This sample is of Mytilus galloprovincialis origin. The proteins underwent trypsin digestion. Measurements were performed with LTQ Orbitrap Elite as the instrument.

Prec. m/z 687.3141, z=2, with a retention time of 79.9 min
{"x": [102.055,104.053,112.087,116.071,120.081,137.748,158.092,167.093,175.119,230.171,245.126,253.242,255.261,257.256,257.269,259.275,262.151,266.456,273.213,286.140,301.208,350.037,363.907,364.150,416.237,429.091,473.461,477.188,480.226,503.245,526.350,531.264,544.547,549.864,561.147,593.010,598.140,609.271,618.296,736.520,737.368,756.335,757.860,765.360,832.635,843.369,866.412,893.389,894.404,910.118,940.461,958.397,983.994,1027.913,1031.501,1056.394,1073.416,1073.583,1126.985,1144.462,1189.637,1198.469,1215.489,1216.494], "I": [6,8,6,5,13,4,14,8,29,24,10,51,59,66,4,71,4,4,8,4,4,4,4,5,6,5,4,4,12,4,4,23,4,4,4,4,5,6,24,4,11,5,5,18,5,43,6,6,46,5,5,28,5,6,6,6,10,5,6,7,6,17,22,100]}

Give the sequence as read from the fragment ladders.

The precursor has m/z 687.3141 and charge 2+, which gives a neutral mass of 1372.614 Da.

With water plus a proton (19.018) as the starting point, the y ladder from the C-terminus reads:
y1 175.119: +156.101 = R
y2 262.151: +87.032 = S
y4 480.226: +218.075 = a gap, perhaps A + M(+15.99), or M + S
y5 609.271: +129.045 = E
y6 756.335: +147.064 = F
y7 843.369: +87.034 = S
y8 958.397: +115.028 = D
y9 1073.416: +115.019 = D
From the last y ion to the intact peptide (MH+): 300.20 = A with the terminal +229.16

b-ion ladder, read starting at the N-terminus, from a single proton (1.007):
b1 301.208: +300.201 = A with the terminal +229.16
b2 416.237: +115.029 = D
b3 531.264: +115.027 = D
b4 618.296: +87.032 = S
b5 765.360: +147.064 = F
b6 894.404: +129.044 = E

Together the steps give (tmt)-ADDSFE[218.075 Da]SR, with each open stretch written as its mass.

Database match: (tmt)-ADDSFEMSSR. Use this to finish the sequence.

218.075 = MS (calculated 218.073)
The peptide's calculated mass is 1372.613 Da.

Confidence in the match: near certain, 99%
Fragment ions: 102.055 -> immonium E; 104.053 -> immonium M; 112.087 -> immonium R-NH3; 120.081 -> immonium F; 158.092 -> y1-NH3; 175.119 -> y1; 230.171 -> tag ion; 245.126 -> y2-NH3; 262.151 -> y2; 273.213 -> a1; 301.208 -> b1; 364.150 -> int(SFE); 416.237 -> b2; 480.226 -> y4; 531.264 -> b3; 609.271 -> y5; 618.296 -> b4; 737.368 -> a5; 756.335 -> y6; 765.360 -> b5; 843.369 -> y7; 866.412 -> a6; 894.404 -> b6; 958.397 -> y8; 1056.394 -> y9-NH3; 1073.416 -> y9